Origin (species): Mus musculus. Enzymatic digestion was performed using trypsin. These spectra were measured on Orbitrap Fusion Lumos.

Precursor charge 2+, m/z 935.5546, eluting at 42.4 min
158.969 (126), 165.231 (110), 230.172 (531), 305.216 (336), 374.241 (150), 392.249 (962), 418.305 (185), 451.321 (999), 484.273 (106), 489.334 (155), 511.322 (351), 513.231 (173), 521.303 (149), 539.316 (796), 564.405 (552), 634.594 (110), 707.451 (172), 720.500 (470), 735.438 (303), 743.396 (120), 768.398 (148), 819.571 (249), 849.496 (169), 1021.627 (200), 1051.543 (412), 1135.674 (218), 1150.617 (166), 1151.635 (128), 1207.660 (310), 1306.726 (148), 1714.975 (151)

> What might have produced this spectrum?
[+304.2071]-SFPVNSDVGVLK[+304.2071]
Reliability: 99%
Other possibilities: none close

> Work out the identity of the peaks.
451.321 is y1+ | 564.405 is y2+ | 720.500 is y4+ | 819.571 is y5+ | 1021.627 is y7+ | 511.322 is y7++ | 1135.674 is y8+ | 392.249 is b1+ | 539.316 is b2+ | 735.438 is b4+ | 849.496 is b5+ | 1051.543 is b7+ | 1150.617 is b8+ | 1306.726 is b10+ | 521.303 is b2-H2O+ | 513.231 is internal PVNSD | 305.216 is tag ion

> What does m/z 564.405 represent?
Ion y2+ is the peak at m/z 564.405: the last 2 residues (LK), charge 1+.

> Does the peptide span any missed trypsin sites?
Missed cleavages: none.